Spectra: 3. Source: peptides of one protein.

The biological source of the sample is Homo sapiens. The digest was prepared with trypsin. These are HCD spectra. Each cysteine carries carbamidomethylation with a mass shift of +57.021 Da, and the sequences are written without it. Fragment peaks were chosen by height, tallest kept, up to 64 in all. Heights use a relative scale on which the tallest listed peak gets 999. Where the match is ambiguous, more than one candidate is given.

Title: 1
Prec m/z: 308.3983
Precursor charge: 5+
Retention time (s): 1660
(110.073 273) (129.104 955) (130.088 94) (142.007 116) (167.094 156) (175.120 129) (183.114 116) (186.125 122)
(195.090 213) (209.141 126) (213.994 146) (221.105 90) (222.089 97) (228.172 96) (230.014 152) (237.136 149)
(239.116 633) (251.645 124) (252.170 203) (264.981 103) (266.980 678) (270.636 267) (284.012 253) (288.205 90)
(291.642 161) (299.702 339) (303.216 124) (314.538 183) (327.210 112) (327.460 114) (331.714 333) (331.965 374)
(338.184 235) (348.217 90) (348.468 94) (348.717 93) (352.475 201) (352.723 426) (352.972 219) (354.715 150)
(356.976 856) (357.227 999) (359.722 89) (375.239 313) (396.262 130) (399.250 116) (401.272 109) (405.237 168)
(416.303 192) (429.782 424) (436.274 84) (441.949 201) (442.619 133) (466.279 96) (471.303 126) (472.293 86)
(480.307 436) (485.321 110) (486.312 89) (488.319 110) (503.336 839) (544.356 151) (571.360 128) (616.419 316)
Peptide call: LTHVKTGGKISLRK (confidence 99%)
Fragment matches: immonium H at 110.073 | y1-H2O at 129.104 | y1-NH3 at 130.088 | y4 2+ at 252.170 | y2 at 303.216 | internal THV at 338.184 | internal SLR at 357.227 | y11 3+ at 396.262 | y7 2+ at 401.272 | y3 at 416.303 | y8 2+ at 429.782 | y12 3+ at 441.949 | internal THVK at 466.279 | y9-H2O 2+ at 471.303 | y9 2+ at 480.307 | y4-H2O at 485.321 | y4-NH3 at 486.312 | y4 at 503.336 | y10 2+ at 544.356 | y5 at 616.419

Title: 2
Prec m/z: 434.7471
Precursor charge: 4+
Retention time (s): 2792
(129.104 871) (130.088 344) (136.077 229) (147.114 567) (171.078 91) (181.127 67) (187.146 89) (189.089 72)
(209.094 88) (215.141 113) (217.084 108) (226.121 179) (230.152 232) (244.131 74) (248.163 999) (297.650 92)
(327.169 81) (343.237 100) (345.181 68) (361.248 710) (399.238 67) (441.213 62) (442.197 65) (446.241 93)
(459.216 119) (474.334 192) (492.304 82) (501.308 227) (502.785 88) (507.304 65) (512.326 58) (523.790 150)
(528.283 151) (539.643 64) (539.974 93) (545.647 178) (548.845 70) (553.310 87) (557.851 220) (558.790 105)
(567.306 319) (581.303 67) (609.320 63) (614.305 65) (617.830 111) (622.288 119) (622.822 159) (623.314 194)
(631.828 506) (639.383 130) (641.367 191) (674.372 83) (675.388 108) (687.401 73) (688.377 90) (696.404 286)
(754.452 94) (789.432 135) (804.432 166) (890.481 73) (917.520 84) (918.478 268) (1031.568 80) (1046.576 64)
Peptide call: TDKNYIRLEELLTK (confidence 99%)
Fragment matches: y1-H2O at 129.104 | y1-NH3 at 130.088 | immonium Y at 136.077 | y1 at 147.114 | y3 2+ at 181.127 | internal LT-CO at 187.146 | a2 at 189.089 | internal LT at 215.141 | b2 at 217.084 | y2-H2O at 230.152 | internal DK at 244.131 | y2 at 248.163 | b3-H2O at 327.169 | y3-H2O at 343.237 | b3 at 345.181 | y3 at 361.248 | internal RLE at 399.238 | b4-H2O at 441.213 | b4-NH3 at 442.197 | b7 2+ at 446.241 | y4 at 474.334 | y8-H2O 2+ at 492.304 | y8 2+ at 501.308 | b8 2+ at 502.785 | y12 3+ at 507.304 | internal IRLE at 512.326 | internal RLEE at 528.283 | y13 3+ at 545.647 | y9-H2O 2+ at 548.845 | y9 2+ at 557.851 | b9-NH3 2+ at 558.790 | b9 2+ at 567.306 | b5 at 622.288 | b10-H2O 2+ at 622.822 | b10-NH3 2+ at 623.314 | b10 2+ at 631.828 | y10 2+ at 639.383 | y11-H2O 2+ at 687.401 | b11 2+ at 688.377 | y11 2+ at 696.404

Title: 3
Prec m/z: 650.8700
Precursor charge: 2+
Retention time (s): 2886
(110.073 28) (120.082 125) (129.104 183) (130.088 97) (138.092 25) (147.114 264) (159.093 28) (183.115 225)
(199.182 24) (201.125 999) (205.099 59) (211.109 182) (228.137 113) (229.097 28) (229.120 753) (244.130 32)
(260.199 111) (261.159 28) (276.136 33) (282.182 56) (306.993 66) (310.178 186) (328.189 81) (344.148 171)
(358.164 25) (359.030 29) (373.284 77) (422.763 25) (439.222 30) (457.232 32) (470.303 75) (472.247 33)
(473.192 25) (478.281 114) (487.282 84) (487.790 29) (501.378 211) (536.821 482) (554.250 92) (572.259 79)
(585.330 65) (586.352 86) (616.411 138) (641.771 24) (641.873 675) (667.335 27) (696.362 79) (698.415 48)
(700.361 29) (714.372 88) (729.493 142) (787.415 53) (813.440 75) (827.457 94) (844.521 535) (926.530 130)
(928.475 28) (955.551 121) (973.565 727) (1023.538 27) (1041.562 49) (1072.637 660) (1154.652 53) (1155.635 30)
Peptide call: EVVEDIN[Deamidated]KLLK (confidence 90%)
Fragment matches: y1-H2O at 129.104 | y1-NH3 at 130.088 | y1 at 147.114 | a2 at 201.125 | b2-H2O at 211.109 | b2 at 229.120 | internal N[Deamidated]K at 244.130 | y2 at 260.199 | b3-H2O at 310.178 | b3 at 328.189 | internal VED at 344.148 | internal EDI at 358.164 | y3 at 373.284 | y7 2+ at 422.763 | b4-H2O at 439.222 | b4 at 457.232 | internal IN[Deamidated]KL at 470.303 | internal DIN[Deamidated]K at 472.247 | internal EDIN[Deamidated] at 473.192 | y8-H2O 2+ at 478.281 | y8 2+ at 487.282 | y4 at 501.378 | y9 2+ at 536.821 | b5-H2O at 554.250 | b5 at 572.259 | y10 2+ at 586.352 | y5 at 616.411 | parent-H2O 2+ at 641.873 | b6-H2O at 667.335 | y6 at 729.493 | y7 at 844.521 | b8 at 928.475 | y8-H2O at 955.551 | y8 at 973.565 | b9-H2O at 1023.538 | b9 at 1041.562 | y9 at 1072.637 | b10 at 1154.652

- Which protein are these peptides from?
  BAG family molecular chaperone regulator 5 (BAG5, Q9UL15).

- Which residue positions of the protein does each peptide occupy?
  LTHVKTGGKISLRK (134-147), EVVEDINKLLK (244-254), TDKNYIRLEELLTK (391-404).

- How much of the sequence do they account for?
  The protein has 447 residues and they cover 39 of them (9%).